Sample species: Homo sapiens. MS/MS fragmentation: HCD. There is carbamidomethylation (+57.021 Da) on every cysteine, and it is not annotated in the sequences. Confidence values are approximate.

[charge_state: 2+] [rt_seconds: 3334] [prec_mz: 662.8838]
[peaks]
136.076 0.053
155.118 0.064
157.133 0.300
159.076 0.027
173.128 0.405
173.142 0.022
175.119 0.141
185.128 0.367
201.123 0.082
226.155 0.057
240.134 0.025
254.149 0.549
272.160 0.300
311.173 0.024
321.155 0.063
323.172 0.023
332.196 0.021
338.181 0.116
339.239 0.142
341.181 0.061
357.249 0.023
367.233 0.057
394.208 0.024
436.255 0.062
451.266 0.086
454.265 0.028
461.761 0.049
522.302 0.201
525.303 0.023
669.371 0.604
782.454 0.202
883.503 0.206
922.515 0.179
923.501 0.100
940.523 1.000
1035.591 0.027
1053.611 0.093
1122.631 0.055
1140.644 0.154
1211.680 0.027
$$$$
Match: LASIGTIFAIYR (0.99)
Modifications: none
Precursor mass error: -1.5 ppm
Share of listed intensity explained: 91%
Precursor neutral mass: 1323.753 Da
Labelled peaks: 136.076 imm. Y; 157.133 a2; 159.076 internal AS; 173.128 internal SI-CO; 175.119 y1; 185.128 b2; 201.123 internal SI; 254.149 b3-H2O; 272.160 b3; 321.155 y2-NH3; 332.196 internal IFA; 338.181 y2; 367.233 b4-H2O; 451.266 y3; 461.761 y8-H2O^2; 522.302 y4; 525.303 b6-H2O; 669.371 y5; 782.454 y6; 883.503 y7; 922.515 y8-H2O; 923.501 y8-NH3; 940.523 y8; 1035.591 y9-H2O; 1053.611 y9; 1122.631 y10-H2O; 1140.644 y10; 1211.680 y11